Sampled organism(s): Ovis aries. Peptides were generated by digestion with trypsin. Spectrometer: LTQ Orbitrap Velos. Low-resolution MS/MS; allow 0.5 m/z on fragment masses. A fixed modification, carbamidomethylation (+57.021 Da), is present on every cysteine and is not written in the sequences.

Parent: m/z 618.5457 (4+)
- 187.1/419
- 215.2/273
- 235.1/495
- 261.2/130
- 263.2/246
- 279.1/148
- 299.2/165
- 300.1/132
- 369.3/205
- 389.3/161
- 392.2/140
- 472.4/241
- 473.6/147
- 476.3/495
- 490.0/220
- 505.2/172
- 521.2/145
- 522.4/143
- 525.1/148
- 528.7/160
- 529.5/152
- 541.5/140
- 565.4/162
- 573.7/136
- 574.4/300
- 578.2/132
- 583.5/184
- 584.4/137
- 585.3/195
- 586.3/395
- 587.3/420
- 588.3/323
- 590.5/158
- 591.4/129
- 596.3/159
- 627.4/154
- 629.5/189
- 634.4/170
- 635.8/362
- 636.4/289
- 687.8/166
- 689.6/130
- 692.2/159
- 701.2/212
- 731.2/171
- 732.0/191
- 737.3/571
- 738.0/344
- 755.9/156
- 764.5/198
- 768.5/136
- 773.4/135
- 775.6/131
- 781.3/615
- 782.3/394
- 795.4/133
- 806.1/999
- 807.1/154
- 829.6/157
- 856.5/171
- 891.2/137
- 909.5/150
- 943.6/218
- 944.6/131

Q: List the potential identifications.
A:
#1 MMEEIM(ox)KYETLISNHESTIR | 90%

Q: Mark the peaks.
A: 235.1 a2, 263.2 b2, 389.3 y3, 392.2 b3, 472.4 y8++, 476.3 y4, 521.2 b4, 585.3 y10++, 634.4 b5, 635.8 y11++, 737.3 y18+++, 781.3 b6, 782.3 b6 M+1, 856.5 y7, 909.5 b7, 943.6 y8, 944.6 y8 M+1

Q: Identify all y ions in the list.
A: y3, y4, y7, y8, y10, y11 and y18.

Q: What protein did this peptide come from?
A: Fibrinogen gamma chain (JEQ12_007052, A0A835ZR75), residues 163 to 182 (shared; other genes: 1).